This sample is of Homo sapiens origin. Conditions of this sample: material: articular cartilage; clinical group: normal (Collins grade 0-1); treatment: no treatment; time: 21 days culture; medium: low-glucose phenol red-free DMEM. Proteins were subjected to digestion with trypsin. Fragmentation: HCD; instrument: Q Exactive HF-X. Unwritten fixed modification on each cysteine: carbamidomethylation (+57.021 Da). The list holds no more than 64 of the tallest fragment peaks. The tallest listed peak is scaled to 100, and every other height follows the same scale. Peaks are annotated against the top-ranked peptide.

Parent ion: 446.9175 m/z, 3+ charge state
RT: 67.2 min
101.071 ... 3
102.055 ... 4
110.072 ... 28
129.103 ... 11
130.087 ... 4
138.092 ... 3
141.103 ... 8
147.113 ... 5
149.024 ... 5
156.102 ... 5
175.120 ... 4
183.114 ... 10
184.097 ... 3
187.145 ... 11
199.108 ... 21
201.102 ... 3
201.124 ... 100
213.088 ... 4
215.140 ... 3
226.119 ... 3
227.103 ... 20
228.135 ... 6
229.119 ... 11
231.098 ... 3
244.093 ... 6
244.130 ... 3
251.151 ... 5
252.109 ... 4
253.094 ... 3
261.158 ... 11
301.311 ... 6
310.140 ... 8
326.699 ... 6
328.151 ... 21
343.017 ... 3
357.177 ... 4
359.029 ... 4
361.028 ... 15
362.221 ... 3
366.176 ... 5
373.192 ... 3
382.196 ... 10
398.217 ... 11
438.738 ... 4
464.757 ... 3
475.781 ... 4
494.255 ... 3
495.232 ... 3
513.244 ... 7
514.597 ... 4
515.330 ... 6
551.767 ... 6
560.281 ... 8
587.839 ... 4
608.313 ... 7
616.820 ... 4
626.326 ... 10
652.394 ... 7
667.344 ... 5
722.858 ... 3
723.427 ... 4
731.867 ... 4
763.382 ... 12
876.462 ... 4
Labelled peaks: 175.120 = y1 | 515.330 = y4 | 652.394 = y5 | 326.699 = y5++ | 723.427 = y6 | 362.221 = y6++ | 475.781 = y8++ | 587.839 = y10-NH3++ | 101.071 = imm Q | 110.072 = imm H
Shortlist:
- M[+15.9949]QLNLAHNILR (confidence 0.55)